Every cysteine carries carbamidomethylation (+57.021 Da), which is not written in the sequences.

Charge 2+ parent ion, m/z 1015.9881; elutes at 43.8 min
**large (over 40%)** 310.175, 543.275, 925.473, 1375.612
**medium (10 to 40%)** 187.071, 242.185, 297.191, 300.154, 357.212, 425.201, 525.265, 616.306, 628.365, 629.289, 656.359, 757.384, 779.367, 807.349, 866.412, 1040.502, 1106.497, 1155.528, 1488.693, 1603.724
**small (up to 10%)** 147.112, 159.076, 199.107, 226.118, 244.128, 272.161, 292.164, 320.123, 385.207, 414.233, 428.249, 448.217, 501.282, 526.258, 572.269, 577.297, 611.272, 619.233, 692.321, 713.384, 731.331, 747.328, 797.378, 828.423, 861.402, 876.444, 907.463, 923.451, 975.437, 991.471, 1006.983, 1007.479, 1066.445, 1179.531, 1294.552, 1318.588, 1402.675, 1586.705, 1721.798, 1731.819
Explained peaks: y8 925.473, b5 543.275, y12 1375.612, y2 310.175, y5 629.289, b6 656.359, b10 1106.497, y14 1603.724, PAKGFD internal 616.306, y9 1040.502, IKD internal 357.212, b2 187.071, y6 757.384, y13 1488.693, y15 2+ 866.412, b3 300.154, b5-H2O 525.265, PAK internal 297.191, IK internal 242.185, y3 425.201, a6 628.365, y10 1155.528, b4 428.249, KD internal 244.128, y8-H2O 907.463, y11 1318.588, y1 147.112, b9 991.471, prec-NH3 2+ 1007.479, GFD internal 320.123, y4 572.269, y15 1731.819, a2 159.076, b16 2+ 861.402, b16 1721.798, KGFD internal 448.217, KDIG internal 414.233, b7 713.384, PAKGF internal 501.282, b8 876.444, y14-NH3 1586.705, b13 1402.675, y7 828.423, a3 272.161, prec-H2O 2+ 1006.983, y2-H2O 292.164
Proposed sequence: DAIKDIGYDDPAKGFDYK
P(correct): 0.99
Lower-ranked matches: none close
Modifications: none; Calculated monoisotopic mass: 2029.9633 Da; Precursor error: -0.8 ppm; Bonds covered: 16 of 17; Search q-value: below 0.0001

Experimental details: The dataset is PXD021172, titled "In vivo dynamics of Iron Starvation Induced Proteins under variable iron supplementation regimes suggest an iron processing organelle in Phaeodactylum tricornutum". Species of origin: Phaeodactylum tricornutum. Sample details: material: cells. The protease used was trypsin. For these measurements the instrument was Q Exactive Plus.